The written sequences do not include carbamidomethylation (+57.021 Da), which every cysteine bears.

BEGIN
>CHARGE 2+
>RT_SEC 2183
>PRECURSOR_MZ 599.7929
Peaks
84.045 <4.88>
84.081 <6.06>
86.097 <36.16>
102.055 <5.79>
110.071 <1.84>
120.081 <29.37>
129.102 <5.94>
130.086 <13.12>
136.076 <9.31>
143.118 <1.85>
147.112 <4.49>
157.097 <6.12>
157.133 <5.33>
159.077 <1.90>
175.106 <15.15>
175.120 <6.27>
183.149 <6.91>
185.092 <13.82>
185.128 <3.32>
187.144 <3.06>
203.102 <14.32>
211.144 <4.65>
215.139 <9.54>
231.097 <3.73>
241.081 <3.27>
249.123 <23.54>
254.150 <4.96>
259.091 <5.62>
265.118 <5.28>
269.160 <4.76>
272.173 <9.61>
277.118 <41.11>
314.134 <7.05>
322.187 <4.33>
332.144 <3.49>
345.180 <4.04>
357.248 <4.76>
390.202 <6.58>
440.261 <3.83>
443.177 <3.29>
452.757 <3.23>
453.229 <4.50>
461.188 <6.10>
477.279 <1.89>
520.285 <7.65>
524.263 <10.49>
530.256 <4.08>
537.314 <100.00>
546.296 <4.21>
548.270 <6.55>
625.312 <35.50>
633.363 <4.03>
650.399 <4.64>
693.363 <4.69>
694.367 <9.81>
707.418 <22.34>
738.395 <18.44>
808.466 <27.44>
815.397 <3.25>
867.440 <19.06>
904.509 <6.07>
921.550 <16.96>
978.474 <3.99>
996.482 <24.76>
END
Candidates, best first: {"TTEEITAMFR": 0.99}
Modified residues: none
Formula: C51H83N13O18S
Calculated monoisotopic mass: 1197.5700 Da
Error: +1.1 ppm
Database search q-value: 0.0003
Marked peaks: 175.120 y1, 322.187 y2, 453.229 y3, 524.263 y4, 625.312 y5, 738.395 y6, 867.440 y7, 996.482 y8, 203.102 b2, 332.144 b3, 461.188 b4, 978.474 y8-H2O, 185.092 b2-H2O, 314.134 b3-H2O, 443.177 b4-H2O, 175.106 a2, 84.045 imm. E-H2O, 86.097 imm. L/I, 102.055 imm. E, 120.081 imm. F

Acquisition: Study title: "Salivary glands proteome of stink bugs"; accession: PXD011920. The sample: material: salivary glands (mature females); extract: soluble protein, trypsin digest. Proteins were proteolysed with trypsin. The data come from Q Exactive Plus.